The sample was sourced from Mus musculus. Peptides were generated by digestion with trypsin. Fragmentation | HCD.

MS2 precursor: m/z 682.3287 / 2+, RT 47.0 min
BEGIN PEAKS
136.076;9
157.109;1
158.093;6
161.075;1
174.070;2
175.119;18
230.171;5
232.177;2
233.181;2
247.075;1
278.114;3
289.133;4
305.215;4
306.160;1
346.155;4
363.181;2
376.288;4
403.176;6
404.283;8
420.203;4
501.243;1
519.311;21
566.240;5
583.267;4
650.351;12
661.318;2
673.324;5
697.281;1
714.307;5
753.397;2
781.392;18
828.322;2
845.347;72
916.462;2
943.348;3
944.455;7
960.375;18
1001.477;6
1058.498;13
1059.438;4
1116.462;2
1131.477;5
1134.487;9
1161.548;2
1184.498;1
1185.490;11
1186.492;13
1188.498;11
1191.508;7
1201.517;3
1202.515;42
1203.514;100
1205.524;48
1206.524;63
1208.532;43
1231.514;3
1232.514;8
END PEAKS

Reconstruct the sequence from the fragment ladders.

For precursor m/z 682.3287 and charge 2+: neutral mass 1362.643 Da.

Starting from water plus a proton (19.018), the y series reads from the C-terminus:
y1 175.119: +156.101 = R
y2 306.160: +131.041 = M
y3 363.181: +57.021 = G
y4 420.203: +57.022 = G
y5 583.267: +163.064 = Y
y6 714.307: +131.040 = M
y7 845.347: +131.040 = M
y8 960.375: +115.028 = D
Subtract the last y ion from the whole peptide (MH+): 403.28 = V with the terminal +304.21

b ladder as read from the N-terminus, with a proton (1.007) as the base:
b1 404.283: +403.276 = V with the terminal +304.21
b2 519.311: +115.028 = D
b3 650.351: +131.040 = M
b4 781.392: +131.041 = M
b5 944.455: +163.063 = Y
b6 1001.477: +57.022 = G
b7 1058.498: +57.021 = G
Step from the final b ion to the whole peptide (MH+ - H2O): 287.14 = maybe M + R, or T + W; order not shown

The sequence assigned to this spectrum is (tmtpro)-VDMMYGGMR, and its computed mass is 1362.642 Da.

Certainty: 0.99
Assigned peaks:
  845.347 y7
  519.311 b2
  960.375 y8
  175.119 y1
  781.392 b4
  1058.498 b7
  650.351 b3
  136.076 Imm-Y
  404.283 b1
  944.455 b5
  158.093 y1-17
  403.176 y4-17
  1001.477 b6
  566.240 y5-17
  714.307 y6
  673.324 prec-18(2+)
  376.288 a1
  583.267 y5
  289.133 y2-17
  305.215 intact tag
  346.155 y3-17
  420.203 y4
  943.348 y8-17
  278.114 int. YGG
  753.397 a4
  916.462 a5
  363.181 y3
  828.322 y7-17
  697.281 y6-17
  306.160 y2
  157.109 y1-18